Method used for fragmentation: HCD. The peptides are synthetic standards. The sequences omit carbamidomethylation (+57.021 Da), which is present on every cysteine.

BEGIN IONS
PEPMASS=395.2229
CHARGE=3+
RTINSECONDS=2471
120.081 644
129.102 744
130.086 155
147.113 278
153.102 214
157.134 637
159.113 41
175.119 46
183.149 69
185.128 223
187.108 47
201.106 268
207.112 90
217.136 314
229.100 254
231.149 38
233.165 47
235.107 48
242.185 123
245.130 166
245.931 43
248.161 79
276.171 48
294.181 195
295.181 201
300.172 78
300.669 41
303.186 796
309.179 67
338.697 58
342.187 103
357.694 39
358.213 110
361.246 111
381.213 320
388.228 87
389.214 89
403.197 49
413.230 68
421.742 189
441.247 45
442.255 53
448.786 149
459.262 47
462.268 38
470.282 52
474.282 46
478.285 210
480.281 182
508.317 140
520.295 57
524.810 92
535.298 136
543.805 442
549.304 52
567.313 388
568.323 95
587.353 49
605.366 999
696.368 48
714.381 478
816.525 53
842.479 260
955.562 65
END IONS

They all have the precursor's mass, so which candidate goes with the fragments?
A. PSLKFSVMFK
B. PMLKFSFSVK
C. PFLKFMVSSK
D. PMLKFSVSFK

Pick D, PMLKFSVSFK. Matched b and y ion counts: 3 for A, 14 for B, 4 for C and 16 for D.

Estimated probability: 0.99
Peak labels: F immonium 120.081, y1-18 129.102, y1-17 130.086, y1 147.113, internal SV-28 159.113, internal SV 187.108, a2 201.106, internal FS-28 207.112, internal ML-28 217.136, b2 229.100, internal FS 235.107, internal LK 242.185, internal ML 245.130, y2-18 276.171, y2 294.181, b5-18(2+) 300.172, b5-17(2+) 300.669, b5(2+) 309.179, b3 342.187, y6(2+) 357.694, y3 381.213, precursor-18(3+) 389.214, y7-17(2+) 413.230, y7(2+) 421.742, y4-18 462.268, b4 470.282, y8(2+) 478.285, y4 480.281, internal MLKF 520.295, y9-17(2+) 535.298, y9(2+) 543.805, y5-18 549.304, y5 567.313, y6-18 696.368, y6 714.381, y7 842.479, y8 955.562